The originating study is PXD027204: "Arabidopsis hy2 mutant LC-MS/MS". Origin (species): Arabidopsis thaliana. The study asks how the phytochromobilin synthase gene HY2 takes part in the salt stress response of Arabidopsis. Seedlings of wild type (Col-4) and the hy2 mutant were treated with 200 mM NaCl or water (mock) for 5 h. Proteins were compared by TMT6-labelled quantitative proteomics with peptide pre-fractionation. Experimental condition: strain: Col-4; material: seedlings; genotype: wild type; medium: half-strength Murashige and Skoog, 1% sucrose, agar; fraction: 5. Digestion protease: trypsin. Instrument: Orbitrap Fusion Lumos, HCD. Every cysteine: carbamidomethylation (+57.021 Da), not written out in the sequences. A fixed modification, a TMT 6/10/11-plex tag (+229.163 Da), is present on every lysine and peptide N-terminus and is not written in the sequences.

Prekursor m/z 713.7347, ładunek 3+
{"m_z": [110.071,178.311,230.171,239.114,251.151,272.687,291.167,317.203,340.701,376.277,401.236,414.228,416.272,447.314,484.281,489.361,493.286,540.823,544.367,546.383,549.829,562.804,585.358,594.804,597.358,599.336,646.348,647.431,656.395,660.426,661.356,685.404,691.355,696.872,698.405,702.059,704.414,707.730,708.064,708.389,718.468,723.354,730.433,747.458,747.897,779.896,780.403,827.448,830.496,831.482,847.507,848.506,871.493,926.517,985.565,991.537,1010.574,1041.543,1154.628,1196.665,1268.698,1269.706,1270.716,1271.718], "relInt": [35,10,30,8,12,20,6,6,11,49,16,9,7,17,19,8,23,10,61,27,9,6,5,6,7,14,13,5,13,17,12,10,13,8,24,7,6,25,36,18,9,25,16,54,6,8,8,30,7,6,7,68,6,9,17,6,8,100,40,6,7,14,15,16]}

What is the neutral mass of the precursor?
With 1.00728 as the proton mass, (m/z − 1.00728) × 3 = 2138.182 Da.

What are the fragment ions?
376.277 y(1) +K, 489.361 y(2) +I, 546.383 y(3) +G, 660.426 y(4) +N, 747.458 y(5) +S, 848.506 y(6) +T, 985.565 y(7) +H, 493.286 y(7)++, 549.829 y(8)++ +I, 401.236 b(2) +GN, 599.336 b(4) +PT, 698.405 b(5) +V, 827.448 b(6) +E, 926.517 b(7) +V, 1041.543 b(8) +D, 1154.628 b(9) +I, 646.348 b(10)++ +H, 696.872 b(11)++ +T, 730.433 y(5)-NH3, 830.496 y(6)-H2O, 831.482 y(6)-NH3, 484.281 y(7)-H2O++, 540.823 y(8)-H2O++, 707.730 prec-H2O+++, 708.064 prec-NH3+++, 239.114 internal HT, 251.151 internal IH, 110.071 imm H, 230.171 intact tag

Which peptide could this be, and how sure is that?
  GNPTVEVDIHTSNGIK (99%)
Probably mixed in: SVYEATGLK (2+), giving 416.272 b(2), 647.431 y(4), 718.468 y(5), 847.507 y(6), 1010.574 y(7)